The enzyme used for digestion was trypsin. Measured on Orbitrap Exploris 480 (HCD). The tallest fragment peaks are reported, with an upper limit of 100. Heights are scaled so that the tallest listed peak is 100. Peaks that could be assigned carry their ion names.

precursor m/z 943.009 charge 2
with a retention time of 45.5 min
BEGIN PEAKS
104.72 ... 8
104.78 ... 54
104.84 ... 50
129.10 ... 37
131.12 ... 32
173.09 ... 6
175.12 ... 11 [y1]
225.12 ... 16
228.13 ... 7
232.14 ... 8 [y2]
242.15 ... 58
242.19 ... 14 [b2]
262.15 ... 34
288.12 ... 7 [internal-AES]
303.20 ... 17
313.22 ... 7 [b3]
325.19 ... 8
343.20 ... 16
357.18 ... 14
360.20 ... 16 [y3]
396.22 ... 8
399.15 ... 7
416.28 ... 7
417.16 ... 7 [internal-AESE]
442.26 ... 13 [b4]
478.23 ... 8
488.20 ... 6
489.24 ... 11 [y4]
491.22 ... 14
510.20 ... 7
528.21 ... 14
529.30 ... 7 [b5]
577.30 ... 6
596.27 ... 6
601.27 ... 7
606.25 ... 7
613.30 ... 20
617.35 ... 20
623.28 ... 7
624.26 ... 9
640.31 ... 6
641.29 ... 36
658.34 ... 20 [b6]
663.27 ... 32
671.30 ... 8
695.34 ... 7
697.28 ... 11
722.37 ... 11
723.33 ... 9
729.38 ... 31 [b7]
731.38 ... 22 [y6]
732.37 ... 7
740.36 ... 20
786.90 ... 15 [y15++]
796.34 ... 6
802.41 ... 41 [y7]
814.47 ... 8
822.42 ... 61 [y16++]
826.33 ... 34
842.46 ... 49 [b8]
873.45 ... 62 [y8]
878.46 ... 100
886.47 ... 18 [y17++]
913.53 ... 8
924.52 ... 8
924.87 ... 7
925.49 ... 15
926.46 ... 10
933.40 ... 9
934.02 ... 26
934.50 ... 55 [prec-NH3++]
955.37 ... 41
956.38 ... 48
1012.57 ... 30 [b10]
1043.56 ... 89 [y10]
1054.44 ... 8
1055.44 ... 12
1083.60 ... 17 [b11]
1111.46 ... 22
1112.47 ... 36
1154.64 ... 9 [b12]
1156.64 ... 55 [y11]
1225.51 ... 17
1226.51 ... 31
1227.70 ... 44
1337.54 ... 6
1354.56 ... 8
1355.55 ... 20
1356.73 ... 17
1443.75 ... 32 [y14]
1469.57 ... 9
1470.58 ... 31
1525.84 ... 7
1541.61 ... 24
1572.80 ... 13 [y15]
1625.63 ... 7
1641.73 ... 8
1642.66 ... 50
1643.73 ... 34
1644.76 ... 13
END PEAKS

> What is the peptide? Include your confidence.
LKAESEALVAAANKEQGR
Certainty: near certain
Close rivals: none
Probably co-isolated: LQTADENGVEYGDNDSR (2+), giving b2 242.15, y2 262.15, b3 343.20, y4 491.22, y5 606.25, y6 663.27, y7 826.33, y8 955.37, y9 1054.44, y10 1111.46, y11 1225.51, y12 1354.56, y13 1469.57